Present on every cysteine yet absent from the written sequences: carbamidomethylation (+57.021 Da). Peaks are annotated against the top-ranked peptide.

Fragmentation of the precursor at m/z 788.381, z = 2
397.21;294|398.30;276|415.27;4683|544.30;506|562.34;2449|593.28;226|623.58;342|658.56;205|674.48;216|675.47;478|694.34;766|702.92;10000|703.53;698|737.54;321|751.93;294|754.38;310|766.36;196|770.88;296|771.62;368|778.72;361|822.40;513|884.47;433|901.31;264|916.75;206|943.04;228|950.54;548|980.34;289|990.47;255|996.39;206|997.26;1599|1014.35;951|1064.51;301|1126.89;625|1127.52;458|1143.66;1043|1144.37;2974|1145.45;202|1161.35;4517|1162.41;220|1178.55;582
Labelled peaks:
415.27,y4
562.34,y5
675.47,y6
822.40,y7
950.54,y8
1064.51,y9
1178.55,y10
702.92,y12 2+
754.38,b7
901.31,b8
1014.35,b9
1161.35,b10
397.21,y4-H2O
544.30,y5-H2O
884.47,b8-NH3
996.39,b9-H2O
1143.66,b10-H2O
1144.37,b10-NH3
1145.45,b10-NH3 M+1
1162.41,b10 M+1
Ranked matches:
#1 GNPENNQFLFPGNK: secure
Molecular formula: C70H102N20O22
Share of listed intensity explained: 79%
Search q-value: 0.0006
Protein match: Tubuliform egg casing silk strands structural domain-containing protein (NPIL_571941, A0A8X6MY14)

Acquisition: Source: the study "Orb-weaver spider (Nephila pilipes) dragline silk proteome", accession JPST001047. Sample: Nephila pilipes. Recorded for this sample: material: dragline silk. Proteins were digested with trypsin. Spectra from LTQ Orbitrap. Fragment masses are of low resolution, good to about 0.5 m/z.